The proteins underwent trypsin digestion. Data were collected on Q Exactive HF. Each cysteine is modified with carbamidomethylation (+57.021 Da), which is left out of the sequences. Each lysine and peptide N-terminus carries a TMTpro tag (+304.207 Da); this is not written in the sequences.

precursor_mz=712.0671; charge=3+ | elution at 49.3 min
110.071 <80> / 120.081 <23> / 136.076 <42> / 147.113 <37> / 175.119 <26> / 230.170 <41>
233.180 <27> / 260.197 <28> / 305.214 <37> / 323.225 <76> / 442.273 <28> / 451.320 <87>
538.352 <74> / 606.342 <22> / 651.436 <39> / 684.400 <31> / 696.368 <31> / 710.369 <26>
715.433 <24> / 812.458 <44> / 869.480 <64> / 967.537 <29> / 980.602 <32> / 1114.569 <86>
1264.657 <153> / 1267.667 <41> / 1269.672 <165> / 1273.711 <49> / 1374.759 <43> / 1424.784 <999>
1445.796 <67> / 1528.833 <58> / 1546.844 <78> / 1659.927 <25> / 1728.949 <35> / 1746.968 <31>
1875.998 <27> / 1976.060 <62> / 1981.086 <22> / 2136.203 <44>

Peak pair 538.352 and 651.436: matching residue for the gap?
For a gap of 113.084, the match is leucine or isoleucine (L/I), with residue mass 113.084.

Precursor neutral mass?
The m/z less the proton mass (1.00728), all multiplied by 3, is 2133.179 Da.

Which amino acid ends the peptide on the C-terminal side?
K = lysine.

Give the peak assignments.
immonium H at 110.07 | intact tag at 305.21 | b1 at 442.27 | y1 at 451.32 | y2 at 538.35 | y3 at 651.44 | b3 at 684.40 | b4 at 812.46 | b5 at 869.48

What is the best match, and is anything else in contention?
HLEQGPM[Oxidation]IEQLSK
Reliability: 0.99
Other contenders: nothing close

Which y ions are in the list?
y1, y2 and y3.

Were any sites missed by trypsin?
Missed cleavages: none.

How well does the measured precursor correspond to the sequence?
Theoretical m/z 712.0656; mass error +2.1 ppm.

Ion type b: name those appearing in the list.
b1, b3, b4 and b5.